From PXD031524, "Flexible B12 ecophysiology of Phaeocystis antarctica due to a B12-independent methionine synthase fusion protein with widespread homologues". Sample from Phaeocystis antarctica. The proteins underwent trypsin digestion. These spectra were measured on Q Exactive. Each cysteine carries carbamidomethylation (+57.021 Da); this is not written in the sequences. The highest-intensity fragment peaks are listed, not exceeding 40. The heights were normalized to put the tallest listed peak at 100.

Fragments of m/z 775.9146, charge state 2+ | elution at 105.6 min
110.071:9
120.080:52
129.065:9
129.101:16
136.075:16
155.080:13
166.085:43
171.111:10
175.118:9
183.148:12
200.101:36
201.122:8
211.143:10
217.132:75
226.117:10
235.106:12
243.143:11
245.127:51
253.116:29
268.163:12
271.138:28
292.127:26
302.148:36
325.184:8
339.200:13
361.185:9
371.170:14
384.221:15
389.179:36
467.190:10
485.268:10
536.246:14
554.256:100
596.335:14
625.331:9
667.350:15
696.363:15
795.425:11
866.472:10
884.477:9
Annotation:
- 166.085: y(1) +F
- 253.116: y(2) +S
- 554.256: y(5) +PFG
- 129.065: b(2) +GA
- 200.101: b(3) +A
- 271.138: b(4) +A
- 384.221: b(5) +L
- 485.268: b(6) +T
- 884.477: b(11)
- 235.106: y(2)-H2O
- 292.127: y(3)-H2O
- 536.246: y(5)-H2O
- 625.331: b(8)-H2O
- 696.363: b(9)-H2O
- 795.425: b(10)-H2O
- 866.472: b(11)-H2O
- 243.143: a(4)
- 171.111: int(AV)
- 183.148: int(LP-CO)
- 211.143: int(LP)
- 217.132: int(PF-CO)
- 245.127: int(PF)
- 302.148: int(PFG)
- 389.179: int(PFGS)
- 120.080: F immonium
Peptide: GAAALTGTAVALPFGSF
Certainty: high, 99%
Modifications: none | Formula: C72H111N17O21 | Calculated mass: 1549.8140 Da | Error: +0.4 ppm | Matched intensity: 79% | Organism: Phaeocystis antarctica | Order taken from the database: G1-A2, G7-A11, P13-G15